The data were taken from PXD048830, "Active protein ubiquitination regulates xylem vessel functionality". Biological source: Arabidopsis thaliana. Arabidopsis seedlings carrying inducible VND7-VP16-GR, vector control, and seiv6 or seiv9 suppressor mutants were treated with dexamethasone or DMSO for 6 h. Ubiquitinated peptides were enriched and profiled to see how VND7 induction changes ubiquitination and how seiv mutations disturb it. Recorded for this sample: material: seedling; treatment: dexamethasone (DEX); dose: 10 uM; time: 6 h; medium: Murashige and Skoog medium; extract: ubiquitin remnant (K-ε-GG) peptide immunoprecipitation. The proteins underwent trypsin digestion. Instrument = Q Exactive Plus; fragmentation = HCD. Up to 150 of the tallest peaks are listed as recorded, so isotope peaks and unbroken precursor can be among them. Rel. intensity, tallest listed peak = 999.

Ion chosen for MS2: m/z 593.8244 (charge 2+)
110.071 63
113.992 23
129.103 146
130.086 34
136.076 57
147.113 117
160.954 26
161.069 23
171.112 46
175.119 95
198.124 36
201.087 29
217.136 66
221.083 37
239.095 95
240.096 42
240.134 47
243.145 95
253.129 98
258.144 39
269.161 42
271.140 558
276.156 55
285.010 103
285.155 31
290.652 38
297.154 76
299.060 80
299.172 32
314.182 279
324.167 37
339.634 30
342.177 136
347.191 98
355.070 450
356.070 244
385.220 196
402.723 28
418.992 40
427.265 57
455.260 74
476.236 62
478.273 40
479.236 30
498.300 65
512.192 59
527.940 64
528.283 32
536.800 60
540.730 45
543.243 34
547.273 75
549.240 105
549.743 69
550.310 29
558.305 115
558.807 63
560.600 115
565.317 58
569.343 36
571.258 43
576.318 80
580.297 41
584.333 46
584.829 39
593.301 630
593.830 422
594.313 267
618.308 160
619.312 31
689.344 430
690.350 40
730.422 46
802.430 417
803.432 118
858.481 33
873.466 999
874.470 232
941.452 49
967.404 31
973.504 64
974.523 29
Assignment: AK[GG]AIAAAEAEK 99%
Calculated mass: 1185.6354 Da | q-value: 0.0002 | Precursor neutral mass: 1185.634 Da
Identified fragments: 129.103 [y1-H2O] | 130.086 [y1-NH3] | 147.113 [y1] | 201.087 [int. AE] | 258.144 [y2-H2O] | 276.156 [y2] | 297.154 [b2-NH3] | 314.182 [b2] | 347.191 [y3] | 385.220 [b3] | 427.265 [int. K[GG]AI] | 476.236 [y4] | 498.300 [b4] | 547.273 [y5] | 558.305 [y10^2] | 558.807 [y10^2 isotope] | 569.343 [b5] | 618.308 [y6] | 619.312 [y6 isotope] | 689.344 [y7] | 690.350 [y7 isotope] | 802.430 [y8] | 803.432 [y8 isotope] | 873.466 [y9] | 874.470 [y9 isotope]